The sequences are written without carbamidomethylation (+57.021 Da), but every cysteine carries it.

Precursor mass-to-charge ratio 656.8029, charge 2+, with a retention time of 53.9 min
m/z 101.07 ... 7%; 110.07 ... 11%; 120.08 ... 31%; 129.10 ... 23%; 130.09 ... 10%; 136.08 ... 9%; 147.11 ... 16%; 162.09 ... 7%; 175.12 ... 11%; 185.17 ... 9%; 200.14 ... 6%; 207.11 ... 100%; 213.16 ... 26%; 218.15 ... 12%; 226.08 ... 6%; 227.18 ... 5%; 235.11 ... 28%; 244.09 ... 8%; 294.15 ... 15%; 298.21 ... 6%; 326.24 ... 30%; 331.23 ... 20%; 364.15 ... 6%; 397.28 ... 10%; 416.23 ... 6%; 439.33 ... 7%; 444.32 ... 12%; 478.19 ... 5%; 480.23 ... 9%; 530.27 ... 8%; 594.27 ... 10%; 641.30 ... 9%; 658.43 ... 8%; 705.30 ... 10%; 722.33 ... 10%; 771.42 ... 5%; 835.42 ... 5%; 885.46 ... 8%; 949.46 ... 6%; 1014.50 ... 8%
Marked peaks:
147.11 y1 +K
294.15 y2 +M[Oxidation]
480.23 y3 +W
594.27 y4 +N
722.33 y5 +Q
835.42 y6 +I
949.46 y7 +N
235.11 b2 +SF
364.15 b3 +E
478.19 b4 +N
129.10 y1-H2O
130.09 y1-NH3
416.23 y3-CH4SO
530.27 y4-CH4SO
705.30 y5-NH3
885.46 y7-CH4SO
1014.50 y8-CH4SO
207.11 a2
226.08 EN-H2O internal
244.09 EN internal
101.07 Imm-Q
120.08 Imm-F
Peptide matches:
#1 SFENIQNWM[Oxidation]K (0.99)
Calculated mass: 1311.5918 Da | Bond coverage: 8 of 9 | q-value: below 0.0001 | Precursor neutral mass: 1311.591 Da | Residues the ladder does not order: S1-F2

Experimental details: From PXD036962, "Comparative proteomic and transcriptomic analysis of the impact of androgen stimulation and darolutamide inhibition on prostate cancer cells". The analysed material came from Homo sapiens. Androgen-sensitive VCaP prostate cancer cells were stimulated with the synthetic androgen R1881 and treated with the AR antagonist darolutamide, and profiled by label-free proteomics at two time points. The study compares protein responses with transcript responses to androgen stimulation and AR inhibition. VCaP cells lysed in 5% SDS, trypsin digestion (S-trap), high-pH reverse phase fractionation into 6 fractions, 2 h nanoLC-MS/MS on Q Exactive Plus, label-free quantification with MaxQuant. Conditions of this sample: strain: VCaP; material: prostate cancer cell line. The proteins were cleaved with trypsin. Setup: Q Exactive Plus, HCD.